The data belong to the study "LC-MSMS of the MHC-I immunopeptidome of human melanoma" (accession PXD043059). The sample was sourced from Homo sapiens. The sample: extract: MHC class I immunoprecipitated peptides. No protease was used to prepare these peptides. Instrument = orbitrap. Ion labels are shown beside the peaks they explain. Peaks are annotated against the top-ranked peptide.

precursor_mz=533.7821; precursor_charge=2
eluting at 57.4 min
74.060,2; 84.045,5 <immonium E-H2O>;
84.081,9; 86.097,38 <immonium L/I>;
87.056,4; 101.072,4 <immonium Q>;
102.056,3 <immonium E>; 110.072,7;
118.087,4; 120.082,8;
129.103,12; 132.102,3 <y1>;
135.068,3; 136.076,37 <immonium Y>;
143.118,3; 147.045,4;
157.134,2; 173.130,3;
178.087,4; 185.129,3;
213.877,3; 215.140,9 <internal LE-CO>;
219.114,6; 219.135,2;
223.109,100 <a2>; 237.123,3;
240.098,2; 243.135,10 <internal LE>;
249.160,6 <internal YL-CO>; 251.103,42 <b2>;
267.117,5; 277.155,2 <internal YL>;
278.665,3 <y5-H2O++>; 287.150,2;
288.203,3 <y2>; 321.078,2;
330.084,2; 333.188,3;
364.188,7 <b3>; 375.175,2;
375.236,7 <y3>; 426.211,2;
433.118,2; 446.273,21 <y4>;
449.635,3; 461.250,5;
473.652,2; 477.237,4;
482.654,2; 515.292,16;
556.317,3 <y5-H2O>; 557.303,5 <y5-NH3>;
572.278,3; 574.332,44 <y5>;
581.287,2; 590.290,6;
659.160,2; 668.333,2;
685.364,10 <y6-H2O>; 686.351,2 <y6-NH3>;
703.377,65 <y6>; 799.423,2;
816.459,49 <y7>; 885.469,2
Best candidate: SYLEQASRI (confident)
Elemental formula: C46H75N13O16
Error: +3.9 ppm
Backbone bonds with an ion: 7 of 8
From protein: Tyrosinase (TYR, P14679)
Protein positions: 466-474
Organism: Homo sapiens
Precursor neutral mass: 1065.550 Da
Order taken from the database: S1-Y2